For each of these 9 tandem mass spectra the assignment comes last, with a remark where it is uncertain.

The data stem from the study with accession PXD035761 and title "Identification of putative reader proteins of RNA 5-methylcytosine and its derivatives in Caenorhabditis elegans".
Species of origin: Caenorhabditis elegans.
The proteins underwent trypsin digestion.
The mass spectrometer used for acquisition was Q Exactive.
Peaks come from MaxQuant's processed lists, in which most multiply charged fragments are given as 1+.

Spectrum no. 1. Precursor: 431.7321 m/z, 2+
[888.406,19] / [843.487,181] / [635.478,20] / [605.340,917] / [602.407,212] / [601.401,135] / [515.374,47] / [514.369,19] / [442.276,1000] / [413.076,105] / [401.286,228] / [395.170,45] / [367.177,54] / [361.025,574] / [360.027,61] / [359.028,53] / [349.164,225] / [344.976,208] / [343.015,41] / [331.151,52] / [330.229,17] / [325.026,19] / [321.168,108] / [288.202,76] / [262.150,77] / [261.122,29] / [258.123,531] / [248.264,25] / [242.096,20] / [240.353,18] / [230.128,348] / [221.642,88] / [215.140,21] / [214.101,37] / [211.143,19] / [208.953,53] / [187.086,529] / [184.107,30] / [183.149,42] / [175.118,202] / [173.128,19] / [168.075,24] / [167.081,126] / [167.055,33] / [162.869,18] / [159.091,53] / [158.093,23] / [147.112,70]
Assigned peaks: no ion series assigned
Sequence: no reliable match

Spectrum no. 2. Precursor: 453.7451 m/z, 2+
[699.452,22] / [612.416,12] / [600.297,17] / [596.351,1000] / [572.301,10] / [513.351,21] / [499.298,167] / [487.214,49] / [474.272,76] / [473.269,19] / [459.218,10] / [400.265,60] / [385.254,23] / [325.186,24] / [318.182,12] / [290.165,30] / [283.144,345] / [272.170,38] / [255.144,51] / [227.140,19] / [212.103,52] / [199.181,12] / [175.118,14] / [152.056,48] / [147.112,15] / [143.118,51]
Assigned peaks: 175.12: y1, 212.10: internal-PN, 255.14: y2-NH3, 272.17: y2, 283.14: a2, 290.17: y5-NH3 2+, 325.19: internal-PNL, 385.25: y3, 499.30: y4, 596.35: y5
Sequence: YFPNLPR, 95%
Backbone bonds with an ion: 5 of 6

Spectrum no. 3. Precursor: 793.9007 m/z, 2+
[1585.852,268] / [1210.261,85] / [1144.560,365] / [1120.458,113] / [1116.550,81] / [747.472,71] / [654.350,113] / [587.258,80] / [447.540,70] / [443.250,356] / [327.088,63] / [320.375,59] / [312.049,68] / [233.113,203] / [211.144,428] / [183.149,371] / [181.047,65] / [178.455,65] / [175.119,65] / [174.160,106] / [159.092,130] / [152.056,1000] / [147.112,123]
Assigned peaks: no ion series assigned
Sequence: no reliable match

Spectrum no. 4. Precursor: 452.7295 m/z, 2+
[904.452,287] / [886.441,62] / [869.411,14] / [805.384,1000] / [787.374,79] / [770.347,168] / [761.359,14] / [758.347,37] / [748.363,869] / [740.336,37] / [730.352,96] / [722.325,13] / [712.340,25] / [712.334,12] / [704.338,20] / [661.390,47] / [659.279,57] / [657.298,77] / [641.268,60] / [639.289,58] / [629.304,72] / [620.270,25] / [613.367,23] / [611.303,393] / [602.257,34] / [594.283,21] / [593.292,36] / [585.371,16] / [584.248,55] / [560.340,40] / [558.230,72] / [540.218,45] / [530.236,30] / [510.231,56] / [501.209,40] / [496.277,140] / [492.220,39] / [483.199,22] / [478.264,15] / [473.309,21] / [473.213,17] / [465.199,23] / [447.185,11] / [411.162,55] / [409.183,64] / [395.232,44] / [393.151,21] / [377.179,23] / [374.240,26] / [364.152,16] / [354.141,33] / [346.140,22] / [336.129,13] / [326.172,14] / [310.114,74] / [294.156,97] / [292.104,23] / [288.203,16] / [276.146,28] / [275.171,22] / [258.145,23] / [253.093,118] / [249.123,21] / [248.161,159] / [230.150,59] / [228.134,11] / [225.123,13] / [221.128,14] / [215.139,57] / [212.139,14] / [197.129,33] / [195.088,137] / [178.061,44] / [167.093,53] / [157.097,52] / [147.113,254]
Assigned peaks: no ion series assigned
Sequence: none found

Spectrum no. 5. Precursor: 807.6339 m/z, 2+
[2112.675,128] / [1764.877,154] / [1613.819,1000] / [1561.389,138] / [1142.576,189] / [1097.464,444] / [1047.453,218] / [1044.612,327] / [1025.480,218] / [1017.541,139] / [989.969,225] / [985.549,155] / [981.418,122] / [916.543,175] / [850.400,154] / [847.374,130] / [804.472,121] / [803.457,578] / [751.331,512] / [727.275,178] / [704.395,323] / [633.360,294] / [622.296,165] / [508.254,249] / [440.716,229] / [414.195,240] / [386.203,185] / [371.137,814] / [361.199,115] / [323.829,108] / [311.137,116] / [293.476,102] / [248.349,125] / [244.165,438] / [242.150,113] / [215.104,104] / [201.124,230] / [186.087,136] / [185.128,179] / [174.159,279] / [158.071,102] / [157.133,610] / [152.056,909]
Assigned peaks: no ion series assigned
Sequence: unassigned

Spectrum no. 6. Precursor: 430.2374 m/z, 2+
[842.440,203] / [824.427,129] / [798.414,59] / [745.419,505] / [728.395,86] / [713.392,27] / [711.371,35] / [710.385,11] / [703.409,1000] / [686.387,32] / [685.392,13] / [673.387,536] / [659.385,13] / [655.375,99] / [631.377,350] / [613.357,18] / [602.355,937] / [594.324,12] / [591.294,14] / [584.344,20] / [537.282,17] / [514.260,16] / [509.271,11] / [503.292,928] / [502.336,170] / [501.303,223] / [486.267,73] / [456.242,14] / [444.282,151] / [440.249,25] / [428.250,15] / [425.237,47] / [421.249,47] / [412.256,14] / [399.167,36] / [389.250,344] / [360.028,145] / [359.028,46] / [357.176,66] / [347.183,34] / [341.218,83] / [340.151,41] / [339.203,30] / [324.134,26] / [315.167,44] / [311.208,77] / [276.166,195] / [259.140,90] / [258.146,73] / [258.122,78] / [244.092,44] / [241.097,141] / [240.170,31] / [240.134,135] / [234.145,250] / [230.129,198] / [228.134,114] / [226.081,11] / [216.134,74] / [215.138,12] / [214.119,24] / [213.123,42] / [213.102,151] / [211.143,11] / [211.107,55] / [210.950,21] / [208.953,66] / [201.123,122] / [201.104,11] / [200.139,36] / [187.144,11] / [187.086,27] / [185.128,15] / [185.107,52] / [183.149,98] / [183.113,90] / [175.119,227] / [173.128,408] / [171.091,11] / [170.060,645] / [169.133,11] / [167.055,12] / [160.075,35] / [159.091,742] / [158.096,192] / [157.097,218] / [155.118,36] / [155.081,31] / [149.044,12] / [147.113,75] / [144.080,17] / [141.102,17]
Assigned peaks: 147.11: y1, 159.09: immonium W, 216.13: y2-H2O, 230.13: a2, 234.15: y2, 258.12: b2, 444.28: y4, 501.30: y5, 584.34: y6-H2O, 602.36: y6, 655.38: y7-H2O, 673.39: y7
Sequence: WATGPISK, 95%
Backbone bonds with an ion: 6 of 7 | Protein's organism: Caenorhabditis elegans

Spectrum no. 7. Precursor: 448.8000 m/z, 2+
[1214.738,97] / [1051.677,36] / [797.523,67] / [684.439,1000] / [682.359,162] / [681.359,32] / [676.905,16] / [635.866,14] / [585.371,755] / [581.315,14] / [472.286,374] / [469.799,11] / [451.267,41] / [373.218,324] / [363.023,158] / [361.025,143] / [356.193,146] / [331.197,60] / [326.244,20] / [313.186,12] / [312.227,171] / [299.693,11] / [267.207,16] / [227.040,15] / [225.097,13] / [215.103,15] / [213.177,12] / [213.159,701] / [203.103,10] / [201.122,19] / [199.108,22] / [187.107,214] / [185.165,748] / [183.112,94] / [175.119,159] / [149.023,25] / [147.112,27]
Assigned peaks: 175.12: y1, 185.17: a2, 199.11: internal-PT, 213.16: b2, 312.23: b3, 326.24: internal-LVL, 356.19: y3-NH3, 373.22: y3, 472.29: y4, 585.37: y5, 684.44: y6, 797.52: y7
Sequence: VLVLVPTR, 98%
Backbone bonds with an ion: 6 of 7 | Protein's organism: Caenorhabditis elegans

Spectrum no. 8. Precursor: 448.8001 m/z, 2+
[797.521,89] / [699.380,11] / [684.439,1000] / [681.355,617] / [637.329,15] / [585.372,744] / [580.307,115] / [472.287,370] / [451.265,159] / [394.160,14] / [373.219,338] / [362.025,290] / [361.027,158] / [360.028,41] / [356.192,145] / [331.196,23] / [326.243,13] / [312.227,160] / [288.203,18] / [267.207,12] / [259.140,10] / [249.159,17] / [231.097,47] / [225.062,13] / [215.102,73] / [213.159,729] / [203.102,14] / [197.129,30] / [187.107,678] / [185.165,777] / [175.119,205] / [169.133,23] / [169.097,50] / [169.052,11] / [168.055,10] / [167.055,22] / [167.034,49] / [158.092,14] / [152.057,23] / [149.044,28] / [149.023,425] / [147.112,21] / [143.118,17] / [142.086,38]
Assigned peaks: 158.09: y1-NH3, 169.13: internal-VP-CO, 175.12: y1, 185.17: a2, 197.13: internal-VP, 213.16: b2, 259.14: y2-NH3, 312.23: b3, 326.24: internal-LVL, 356.19: y3-NH3, 373.22: y3, 472.29: y4, 585.37: y5, 684.44: y6, 797.52: y7
Sequence: VLVLVPTR, 95%
Backbone bonds with an ion: 6 of 7 | Protein's organism: Caenorhabditis elegans

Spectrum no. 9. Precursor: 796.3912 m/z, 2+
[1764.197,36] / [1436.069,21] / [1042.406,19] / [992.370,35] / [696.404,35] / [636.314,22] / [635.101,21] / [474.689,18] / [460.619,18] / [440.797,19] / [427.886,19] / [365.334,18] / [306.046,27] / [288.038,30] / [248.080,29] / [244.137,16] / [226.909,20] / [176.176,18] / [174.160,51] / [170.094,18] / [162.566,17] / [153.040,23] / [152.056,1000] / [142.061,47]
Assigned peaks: no ion series assigned
Sequence: not identified